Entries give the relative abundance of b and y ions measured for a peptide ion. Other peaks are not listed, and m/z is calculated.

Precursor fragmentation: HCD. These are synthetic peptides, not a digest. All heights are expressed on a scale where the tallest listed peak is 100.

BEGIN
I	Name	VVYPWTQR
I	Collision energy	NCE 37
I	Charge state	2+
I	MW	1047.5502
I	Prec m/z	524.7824
m/z int ion
175.119 9.0 y1
199.144 33.0 b2
303.178 3.0 y2
344.182 42.0 y5++
404.225 20.0 y3
425.714 2.0 y6++
590.305 34.0 y4
687.357 100.0 y5
850.421 52.0 y6
949.489 7.0 y7
END

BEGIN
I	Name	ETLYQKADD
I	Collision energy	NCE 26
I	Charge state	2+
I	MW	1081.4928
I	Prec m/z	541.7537
m/z int ion
134.045 19.0 y1
231.098 28.0 b2
249.072 21.0 y2
344.182 6.0 b3
370.167 22.0 y6++
426.709 20.0 y7++
448.204 50.0 y4
477.232 6.0 y8++
576.262 66.0 y5
739.326 100.0 y6
834.436 6.0 b7
852.410 47.0 y7
END

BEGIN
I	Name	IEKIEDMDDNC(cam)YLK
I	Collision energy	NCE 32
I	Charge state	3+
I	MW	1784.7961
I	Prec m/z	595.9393
m/z int ion
147.113 70.0 y1
243.134 48.0 b2
260.197 40.0 y2
292.149 3.0 y4++
349.171 3.0 y5++
364.695 19.0 b6++
371.229 40.0 b3
423.260 30.0 y3
484.313 21.0 b4
487.729 5.0 b8++
545.242 3.0 b9++
583.291 38.0 y4
613.356 15.0 b5
697.334 51.0 y5
728.383 55.0 b6
772.342 29.0 y12++
812.361 72.0 y6
836.863 31.0 y13++
859.423 8.0 b7
927.388 100.0 y7
1058.428 18.0 y8
1089.477 3.0 b9
1173.455 22.0 y9
1302.498 28.0 y10
1415.582 15.0 y11
END

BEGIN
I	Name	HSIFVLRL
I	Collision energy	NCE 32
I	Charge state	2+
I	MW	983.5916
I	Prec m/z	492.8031
m/z int ion
132.102 16.0 y1
225.098 45.0 b2
288.203 5.0 y2
338.182 6.0 b3
427.256 25.0 b7++
500.355 6.0 y4
584.319 4.0 b5
647.424 47.0 y5
760.508 61.0 y6
847.540 100.0 y7
END

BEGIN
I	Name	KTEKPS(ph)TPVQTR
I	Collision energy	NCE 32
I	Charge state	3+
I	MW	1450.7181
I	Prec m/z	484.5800
m/z int ion
175.119 9.0 y1
230.150 2.0 b2
276.167 7.0 y2
292.674 2.0 b5++
300.677 36.0 y5++
351.201 1.0 y6++
359.193 9.0 b3
404.225 38.0 y3
483.226 10.0 y8++
487.287 8.0 b4
503.294 24.0 y4
547.274 11.0 y9++
584.340 2.0 b5
600.346 100.0 y5
611.795 4.0 y10++
662.319 27.0 y11++
701.394 9.0 y6
965.445 6.0 y8
END

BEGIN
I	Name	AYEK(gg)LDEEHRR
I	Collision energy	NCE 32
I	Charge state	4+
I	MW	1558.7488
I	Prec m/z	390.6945
m/z int ion
175.119 22.0 y1
234.643 27.0 y3++
235.108 14.0 b2
299.164 13.0 y4++
331.220 1.0 y2
363.686 61.0 y5++
399.543 1.0 y8+++
421.199 72.0 y6++
468.279 4.0 y3
477.741 100.0 y7++
496.911 1.0 y10+++
598.810 15.0 y8++
663.331 12.0 y9++
726.364 3.0 y5
841.391 1.0 y6
END

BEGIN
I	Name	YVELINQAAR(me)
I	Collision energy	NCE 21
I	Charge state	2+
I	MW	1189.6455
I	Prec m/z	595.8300
m/z int ion
189.135 7.0 y1
260.172 9.0 y2
263.139 63.0 b2
331.209 12.0 y3
343.701 2.0 y6++
392.182 45.0 b3
400.243 1.0 y7++
459.267 12.0 y4
464.764 37.0 y8++
505.266 41.0 b4
514.298 7.0 y9++
573.310 86.0 y5
618.350 25.0 b5
686.394 62.0 y6
732.393 4.0 b6
799.478 44.0 y7
860.451 4.0 b7
928.521 100.0 y8
931.488 5.0 b8
1002.525 3.0 b9
1027.589 3.0 y9
END